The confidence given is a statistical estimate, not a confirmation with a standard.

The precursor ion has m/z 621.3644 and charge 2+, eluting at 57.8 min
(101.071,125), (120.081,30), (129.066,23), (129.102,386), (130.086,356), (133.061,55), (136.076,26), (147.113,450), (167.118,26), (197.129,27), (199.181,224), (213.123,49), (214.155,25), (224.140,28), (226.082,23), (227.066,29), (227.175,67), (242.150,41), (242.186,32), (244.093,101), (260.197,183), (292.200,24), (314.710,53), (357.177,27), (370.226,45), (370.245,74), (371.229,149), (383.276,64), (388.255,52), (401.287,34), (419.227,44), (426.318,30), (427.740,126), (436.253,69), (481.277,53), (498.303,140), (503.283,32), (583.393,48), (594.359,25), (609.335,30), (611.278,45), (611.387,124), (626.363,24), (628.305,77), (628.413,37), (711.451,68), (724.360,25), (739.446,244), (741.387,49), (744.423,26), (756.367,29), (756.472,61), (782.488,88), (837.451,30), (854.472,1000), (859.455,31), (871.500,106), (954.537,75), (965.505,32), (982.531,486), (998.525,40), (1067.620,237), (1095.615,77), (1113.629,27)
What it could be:
1) LIRDLQDQLK (confidence 0.99)
Mods: none | Molecular formula: C54H96N16O17 | Calculated mass: 1240.7139 Da | Intensity explained: 83% | Protein: Golgi membrane protein 1 (Golm1, Q91XA2) | Organism: Mus musculus | Observed mass: 1240.714 Da
Ions assigned: immonium Q = 101.071, y1-H2O = 129.102, y1-NH3 = 130.086, y1 = 147.113, a2 = 199.181, int. LQ-CO = 214.155, b2 = 227.175, int. LQ = 242.150, y2-H2O = 242.186, int. QD = 244.093, y2 = 260.197, int. DLQ = 357.177, b6 2+ = 370.226, y3-H2O = 370.245, y3-NH3 = 371.229, b3 = 383.276, y3 = 388.255, b7-NH3 2+ = 419.227, b7 2+ = 427.740, b4-NH3 = 481.277, b4 = 498.303, y4 = 503.283, a5 = 583.393, b5-NH3 = 594.359, b5 = 611.387, a6 = 711.451, b6 = 739.446, y6 = 744.423, b7-NH3 = 837.451, b7 = 854.472, y7 = 859.455, a8 = 954.537, b8-NH3 = 965.505, b8 = 982.531, y8-NH3 = 998.525, a9 = 1067.620, b9 = 1095.615

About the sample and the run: Species of origin: Mus musculus. Experimental condition: fraction: SAX fraction pH 11. Proteolysis: trypsin. Fragmentation = HCD.